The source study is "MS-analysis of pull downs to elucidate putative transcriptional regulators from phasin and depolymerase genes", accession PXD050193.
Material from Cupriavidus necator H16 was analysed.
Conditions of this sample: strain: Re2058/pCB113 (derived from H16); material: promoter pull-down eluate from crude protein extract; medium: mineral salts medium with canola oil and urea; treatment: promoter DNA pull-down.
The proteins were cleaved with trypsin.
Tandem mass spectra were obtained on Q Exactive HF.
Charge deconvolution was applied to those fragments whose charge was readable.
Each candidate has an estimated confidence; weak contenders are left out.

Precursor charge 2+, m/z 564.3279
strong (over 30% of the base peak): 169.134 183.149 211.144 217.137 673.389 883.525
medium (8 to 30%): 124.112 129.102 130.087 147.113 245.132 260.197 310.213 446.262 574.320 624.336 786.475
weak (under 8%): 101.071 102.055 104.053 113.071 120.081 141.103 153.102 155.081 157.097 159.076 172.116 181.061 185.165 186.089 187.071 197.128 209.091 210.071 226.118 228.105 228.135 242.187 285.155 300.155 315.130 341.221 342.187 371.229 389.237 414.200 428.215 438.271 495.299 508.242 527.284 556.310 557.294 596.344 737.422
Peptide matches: {"LMPLVQGEIK": 0.99}
Formula: C51H90N12O14S
Intensity explained: 73%
From protein: Integral membrane protein involved in cell shape determination (H16_A0484, Q0KED7)
Neutral mass: 1126.641 Da
Order not shown by the fragments: L1-M2
Identified fragments:
  217.137 a2
  183.149 int(PL-CO)
  883.525 y8
  211.144 int(PL)
  673.389 y6
  147.113 y1
  786.475 y7
  260.197 y2
  129.102 y1-H2O
  446.262 y4
  130.087 y1-NH3
  574.320 y5
  624.336 int(PLVQGE)
  245.132 b2
  310.213 int(PLV)
  557.294 y5-NH3
  315.130 int(QGE)
  414.200 int(VQGE)
  228.135 int(VQ)
  104.053 imm. M
  438.271 int(PLVQ)
  101.071 imm. Q
  556.310 y5-H2O
  428.215 int(QGEI)
  285.155 int(VQG)
  159.076 int(GE-CO)
  102.055 imm. E
  186.089 int(QG)
  300.155 int(GEI)
  187.071 int(GE)
  389.237 y3
  342.187 b3
  371.229 y3-H2O
  341.221 int(LVQ)
  242.187 y2-H2O